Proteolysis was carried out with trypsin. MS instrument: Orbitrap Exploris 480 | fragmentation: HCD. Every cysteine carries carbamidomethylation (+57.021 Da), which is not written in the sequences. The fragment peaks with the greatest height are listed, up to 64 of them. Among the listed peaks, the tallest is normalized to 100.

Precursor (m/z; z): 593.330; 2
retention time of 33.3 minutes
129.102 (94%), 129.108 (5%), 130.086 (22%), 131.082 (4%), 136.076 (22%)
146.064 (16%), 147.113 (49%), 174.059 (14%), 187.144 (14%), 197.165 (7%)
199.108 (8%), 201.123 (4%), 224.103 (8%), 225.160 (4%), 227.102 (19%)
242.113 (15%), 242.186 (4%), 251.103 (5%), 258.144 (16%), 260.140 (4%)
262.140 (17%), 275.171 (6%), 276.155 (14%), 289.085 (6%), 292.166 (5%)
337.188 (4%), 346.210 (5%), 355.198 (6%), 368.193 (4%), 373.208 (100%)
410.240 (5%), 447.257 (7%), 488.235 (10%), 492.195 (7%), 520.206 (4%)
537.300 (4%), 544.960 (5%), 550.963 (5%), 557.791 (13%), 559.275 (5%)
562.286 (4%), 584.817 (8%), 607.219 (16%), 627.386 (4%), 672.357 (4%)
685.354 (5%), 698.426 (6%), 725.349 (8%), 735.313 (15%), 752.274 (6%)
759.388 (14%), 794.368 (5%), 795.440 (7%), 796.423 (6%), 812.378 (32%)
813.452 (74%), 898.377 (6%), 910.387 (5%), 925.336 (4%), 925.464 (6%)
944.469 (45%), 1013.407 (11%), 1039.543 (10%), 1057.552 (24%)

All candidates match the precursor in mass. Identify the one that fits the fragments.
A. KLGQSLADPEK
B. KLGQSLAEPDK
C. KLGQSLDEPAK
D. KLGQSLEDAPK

A, which is KLGQSLADPEK. A count of matched b and y ions gives 14 for A, 12 for B, 9 for C and 9 for D.

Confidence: 99%
Labelled peaks:
ion	m/z
y1-H2O	129.102
y1-NH3	130.086
y1	147.113
int PE-CO	199.108
int SL	201.123
b2-NH3	225.160
int PE	227.102
b2	242.186
y2-H2O	258.144
y2	276.155
y3-H2O	355.198
y3	373.208
b4-NH3	410.240
y4	488.235
y5	559.275
precursor-NH3^2	584.817
b6	627.386
y6	672.357
b7	698.426
y7	759.388
b8-H2O	795.440
b8-NH3	796.423
b8	813.452
y9	944.469
b10	1039.543
y10	1057.552